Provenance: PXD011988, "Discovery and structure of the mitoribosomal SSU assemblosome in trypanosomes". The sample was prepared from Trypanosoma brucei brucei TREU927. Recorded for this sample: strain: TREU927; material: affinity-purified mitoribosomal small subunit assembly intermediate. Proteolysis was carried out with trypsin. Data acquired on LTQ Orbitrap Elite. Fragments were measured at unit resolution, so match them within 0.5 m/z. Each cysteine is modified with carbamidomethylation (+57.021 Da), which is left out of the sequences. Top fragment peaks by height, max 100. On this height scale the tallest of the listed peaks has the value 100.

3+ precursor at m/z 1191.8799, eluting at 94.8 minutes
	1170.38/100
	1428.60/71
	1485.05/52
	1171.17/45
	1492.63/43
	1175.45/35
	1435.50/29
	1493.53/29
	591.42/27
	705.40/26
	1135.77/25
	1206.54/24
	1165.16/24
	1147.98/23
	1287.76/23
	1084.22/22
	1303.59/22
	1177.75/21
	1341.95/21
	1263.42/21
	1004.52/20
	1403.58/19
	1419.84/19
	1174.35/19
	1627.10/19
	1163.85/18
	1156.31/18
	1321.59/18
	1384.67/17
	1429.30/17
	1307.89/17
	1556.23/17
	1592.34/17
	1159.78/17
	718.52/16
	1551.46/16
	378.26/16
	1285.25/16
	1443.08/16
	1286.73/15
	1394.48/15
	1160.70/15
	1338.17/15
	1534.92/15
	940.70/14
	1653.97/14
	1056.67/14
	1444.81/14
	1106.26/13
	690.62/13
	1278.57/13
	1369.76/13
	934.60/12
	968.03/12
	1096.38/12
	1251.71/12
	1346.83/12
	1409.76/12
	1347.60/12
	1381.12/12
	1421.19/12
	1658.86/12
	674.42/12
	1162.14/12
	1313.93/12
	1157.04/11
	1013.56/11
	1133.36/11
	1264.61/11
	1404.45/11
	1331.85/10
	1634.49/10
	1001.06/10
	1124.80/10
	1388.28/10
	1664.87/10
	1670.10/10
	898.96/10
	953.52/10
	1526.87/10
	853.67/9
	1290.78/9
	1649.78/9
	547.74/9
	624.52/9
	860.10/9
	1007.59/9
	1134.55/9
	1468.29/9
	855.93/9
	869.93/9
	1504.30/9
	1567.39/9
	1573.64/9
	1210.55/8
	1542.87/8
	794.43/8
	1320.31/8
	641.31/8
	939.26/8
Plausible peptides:
#1 KVYDVLSENDDMFIWLCHTAMSVLNPGDM(+15.99)R picked at isotope +1 - 0.70
Neutral mass: 3572.618 Da (M+1 peak)
Interpreted peaks:
y5: 591.42
y6: 705.40
b6: 718.52
b8: 934.60
y9: 1004.52
b19-H2O++: 1175.45
y11: 1206.54
y21++: 1263.42
b11: 1278.57
b21++: 1285.25
y12: 1307.89
y23++: 1384.67
b12: 1409.76
y24++: 1428.60
y13: 1444.81
y25++: 1485.05